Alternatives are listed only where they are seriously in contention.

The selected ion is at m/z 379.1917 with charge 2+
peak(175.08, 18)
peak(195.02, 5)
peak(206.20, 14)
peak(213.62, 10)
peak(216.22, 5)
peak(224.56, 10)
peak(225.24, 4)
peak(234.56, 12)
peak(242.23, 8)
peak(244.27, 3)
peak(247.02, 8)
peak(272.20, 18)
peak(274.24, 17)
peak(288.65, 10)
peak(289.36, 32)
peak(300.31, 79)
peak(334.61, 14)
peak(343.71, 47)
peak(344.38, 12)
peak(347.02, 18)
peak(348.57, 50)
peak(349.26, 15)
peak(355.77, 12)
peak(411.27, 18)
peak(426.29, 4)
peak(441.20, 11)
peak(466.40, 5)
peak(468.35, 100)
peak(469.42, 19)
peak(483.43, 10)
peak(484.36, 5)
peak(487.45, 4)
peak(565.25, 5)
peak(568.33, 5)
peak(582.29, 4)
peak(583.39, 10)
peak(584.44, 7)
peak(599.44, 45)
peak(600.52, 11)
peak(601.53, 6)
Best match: ASMGHVR 99%
Precursor error: -1.6 ppm | Bonds covered: 6 of 6 | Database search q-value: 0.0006 | Taxon: Bacillus subtilis
Marked peaks: y1 (175.08), y2 (274.24), y3 (411.27), y4 (468.35), y5 (599.44), y5(2+) (300.31), y6(2+) (343.71), b4 (347.02), b6 (583.39), y5-17 (582.29), b3-18 (272.20), b5-18 (466.40), b6-18 (565.25), y4 13C (469.42), y5 13C (600.52)

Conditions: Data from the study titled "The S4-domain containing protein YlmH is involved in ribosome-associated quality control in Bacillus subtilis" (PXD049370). The biological material was derived from Bacillus subtilis subsp. subtilis str. 168. Sample details: strain: 168; material: cells; medium: LB; extract: anti-FLAG affinity pull-down, in-gel tryptic digest. The proteins underwent trypsin digestion. Acquired on Q Exactive Plus. Fragment masses are of low resolution, good to about 0.5 m/z.